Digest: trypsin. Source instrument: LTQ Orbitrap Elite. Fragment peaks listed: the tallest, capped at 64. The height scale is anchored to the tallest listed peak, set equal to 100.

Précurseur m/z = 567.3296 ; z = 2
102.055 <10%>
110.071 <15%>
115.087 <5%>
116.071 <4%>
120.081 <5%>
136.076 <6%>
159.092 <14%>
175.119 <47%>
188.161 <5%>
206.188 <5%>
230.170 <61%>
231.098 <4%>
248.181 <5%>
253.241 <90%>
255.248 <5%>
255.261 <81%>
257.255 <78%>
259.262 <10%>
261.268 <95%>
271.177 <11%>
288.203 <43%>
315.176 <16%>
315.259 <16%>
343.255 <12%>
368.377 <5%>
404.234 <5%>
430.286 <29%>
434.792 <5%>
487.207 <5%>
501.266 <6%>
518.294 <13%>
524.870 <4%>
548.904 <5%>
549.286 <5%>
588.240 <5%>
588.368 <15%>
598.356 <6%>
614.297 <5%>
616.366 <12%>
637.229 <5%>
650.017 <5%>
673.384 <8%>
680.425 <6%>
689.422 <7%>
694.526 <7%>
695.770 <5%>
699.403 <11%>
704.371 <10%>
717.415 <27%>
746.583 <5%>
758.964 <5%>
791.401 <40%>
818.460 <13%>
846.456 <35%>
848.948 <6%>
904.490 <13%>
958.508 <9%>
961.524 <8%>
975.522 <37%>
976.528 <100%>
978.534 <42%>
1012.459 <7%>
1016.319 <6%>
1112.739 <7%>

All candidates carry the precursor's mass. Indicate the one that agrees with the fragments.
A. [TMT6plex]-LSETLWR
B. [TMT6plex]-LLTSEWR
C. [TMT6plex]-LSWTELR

Best fit: C

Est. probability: 99%
Fragment ions: tag ion (230.170), y1 (175.119), y2 (288.203), y6 (791.401), b5 (846.456), b2 (430.286), b4 (717.415), a1 (315.259), a3 (588.368), imm(W) (159.092), y4 (518.294), a5 (818.460), b3 (616.366), b1 (343.255), y2-NH3 (271.177), b4-H2O (699.403), imm(E) (102.055), y5 (704.371), a4 (689.422), b3-H2O (598.356), y4-NH3 (501.266)